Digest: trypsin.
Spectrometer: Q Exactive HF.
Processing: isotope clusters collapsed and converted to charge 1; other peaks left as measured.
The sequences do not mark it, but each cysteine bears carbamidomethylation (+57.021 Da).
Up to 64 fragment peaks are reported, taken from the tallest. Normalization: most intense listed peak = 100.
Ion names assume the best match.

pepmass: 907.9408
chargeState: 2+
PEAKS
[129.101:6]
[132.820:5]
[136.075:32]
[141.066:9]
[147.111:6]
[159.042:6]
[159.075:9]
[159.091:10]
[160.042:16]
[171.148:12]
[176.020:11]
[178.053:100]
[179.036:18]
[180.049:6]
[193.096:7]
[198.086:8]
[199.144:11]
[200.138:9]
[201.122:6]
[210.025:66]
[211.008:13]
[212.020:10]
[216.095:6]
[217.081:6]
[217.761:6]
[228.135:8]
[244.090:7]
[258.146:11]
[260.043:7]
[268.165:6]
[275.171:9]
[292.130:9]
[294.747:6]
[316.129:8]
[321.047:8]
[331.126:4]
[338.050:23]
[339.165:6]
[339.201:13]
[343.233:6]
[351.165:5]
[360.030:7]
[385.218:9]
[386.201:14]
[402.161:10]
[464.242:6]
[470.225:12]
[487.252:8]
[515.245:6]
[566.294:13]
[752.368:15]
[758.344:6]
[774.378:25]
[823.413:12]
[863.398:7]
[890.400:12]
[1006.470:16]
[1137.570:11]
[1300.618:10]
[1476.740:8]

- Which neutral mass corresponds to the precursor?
  1813.867 Da, which is the difference m/z − 1.00728 multiplied by 2.

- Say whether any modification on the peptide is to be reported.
  No modifications to list.

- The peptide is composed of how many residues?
  A total of 15 residues.

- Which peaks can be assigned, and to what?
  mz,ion
129.101,y1-H2O
136.075,immonium Y
141.066,b2-H2O
147.111,y1
159.075,b2
159.091,immonium W
258.146,y2-NH3
275.171,y2
331.126,int SEN
385.218,y3-H2O
386.201,y3-NH3
402.161,b4
487.252,a5
515.245,b5
566.294,y4
752.368,y5
823.413,y6
863.398,y14-H2O++
1137.570,y9
1300.618,y10

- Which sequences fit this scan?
  #1 ASENIYSNLAWYQQK (confident)

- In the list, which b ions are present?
  b2, b4 and b5.

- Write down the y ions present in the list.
  y1, y2, y4, y5, y6, y9 and y10.